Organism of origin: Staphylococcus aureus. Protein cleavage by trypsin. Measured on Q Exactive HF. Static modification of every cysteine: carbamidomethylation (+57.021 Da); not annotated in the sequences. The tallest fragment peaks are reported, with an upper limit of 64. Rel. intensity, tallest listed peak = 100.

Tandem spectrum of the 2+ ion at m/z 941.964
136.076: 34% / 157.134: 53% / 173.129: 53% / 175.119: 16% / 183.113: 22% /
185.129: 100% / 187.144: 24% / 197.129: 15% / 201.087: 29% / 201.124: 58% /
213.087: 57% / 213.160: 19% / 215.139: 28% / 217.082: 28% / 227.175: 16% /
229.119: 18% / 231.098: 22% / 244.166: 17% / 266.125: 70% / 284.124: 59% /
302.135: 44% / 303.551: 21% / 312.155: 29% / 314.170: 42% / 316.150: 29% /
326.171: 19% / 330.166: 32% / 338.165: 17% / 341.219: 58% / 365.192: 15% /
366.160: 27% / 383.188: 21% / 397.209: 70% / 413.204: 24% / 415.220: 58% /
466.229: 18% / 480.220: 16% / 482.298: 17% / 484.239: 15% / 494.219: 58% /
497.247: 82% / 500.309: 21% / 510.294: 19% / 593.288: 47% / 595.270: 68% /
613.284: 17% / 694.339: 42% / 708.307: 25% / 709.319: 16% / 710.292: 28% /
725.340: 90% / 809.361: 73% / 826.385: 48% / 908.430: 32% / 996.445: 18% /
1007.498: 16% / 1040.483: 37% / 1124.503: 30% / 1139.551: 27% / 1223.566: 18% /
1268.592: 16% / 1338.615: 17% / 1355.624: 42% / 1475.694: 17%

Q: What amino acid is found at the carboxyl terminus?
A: Asparagine, written N.

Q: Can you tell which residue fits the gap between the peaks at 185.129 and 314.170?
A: The residue matching the gap of 129.041 is glutamate (E), residue mass 129.043.

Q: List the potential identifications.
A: LAETLSEVVDTPMHQVN, confident

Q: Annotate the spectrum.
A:
  157.134 a2
  185.129 b2
  284.124 int. AET-H2O
  302.135 int. AET
  312.155 int. LSE-H2O
  314.170 b3
  316.150 int. SEV
  330.166 int. LSE
  365.192 int. HQV
  366.160 int. PMH
  397.209 b4-H2O
  413.204 int. VDTP
  415.220 b4
  480.220 y4-NH3
  494.219 int. PMHQ
  497.247 y4
  510.294 b5-H2O
  593.288 int. PMHQV
  708.307 y6-NH3
  725.340 y6
  809.361 y7-NH3
  826.385 y7
  1040.483 y9
  1139.551 y10
  1268.592 y11
  1355.624 y12

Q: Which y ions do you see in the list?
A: y4, y6, y7, y9, y10, y11 and y12.

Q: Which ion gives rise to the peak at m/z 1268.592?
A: It is y11 at m/z 1268.592: the last 11 residues (EVVDTPMHQVN), charge 1+.